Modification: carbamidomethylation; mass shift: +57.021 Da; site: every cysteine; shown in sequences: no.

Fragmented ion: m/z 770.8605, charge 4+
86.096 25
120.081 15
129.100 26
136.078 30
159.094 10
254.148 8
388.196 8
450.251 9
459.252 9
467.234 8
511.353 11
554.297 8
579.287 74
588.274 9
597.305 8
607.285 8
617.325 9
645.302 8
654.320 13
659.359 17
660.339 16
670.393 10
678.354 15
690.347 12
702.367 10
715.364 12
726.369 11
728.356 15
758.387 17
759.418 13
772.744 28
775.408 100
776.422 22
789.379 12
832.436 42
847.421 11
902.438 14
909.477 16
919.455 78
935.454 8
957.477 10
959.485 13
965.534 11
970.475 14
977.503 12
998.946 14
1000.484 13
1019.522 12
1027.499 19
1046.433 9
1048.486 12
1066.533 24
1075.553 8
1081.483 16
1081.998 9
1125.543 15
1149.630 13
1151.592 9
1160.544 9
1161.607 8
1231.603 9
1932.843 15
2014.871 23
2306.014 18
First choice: TAYQSHQDDKQYGLDTYFSGPVEAFGR (confidence 90%)
Calculated mass: 3079.3948 Da | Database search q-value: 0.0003 | Source protein: Ferric-pseudobactin BN7/BN8 receptor (pupB, A0A5E6R2F6) | Protein's organism: Pseudomonas fluorescens | Neutral mass: 3079.413 Da
Annotation: 450.251 y4 | 579.287 y5 | 678.354 y6 | 775.408 y7 | 832.436 y8 | 919.455 y9 | 1066.533 y10 | 1046.433 b9 | 2014.871 b17 | 1081.483 b18++ | 2306.014 b20 | 660.339 y6-H2O | 758.387 y7-NH3 | 902.438 y9-NH3 | 998.946 b17-H2O++ | 254.148 GPV internal | 86.096 immonium L/I | 120.081 immonium F | 136.078 immonium Y

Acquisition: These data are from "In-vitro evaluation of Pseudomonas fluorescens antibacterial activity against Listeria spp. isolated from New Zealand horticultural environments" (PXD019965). Taxon: Pseudomonas fluorescens. The sample: material: cells; medium: BHI broth; time: 24 h growth; extract: whole-cell lysate, tryptic digest. Protein cleavage by trypsin. Instrument of acquisition: TripleTOF 6600.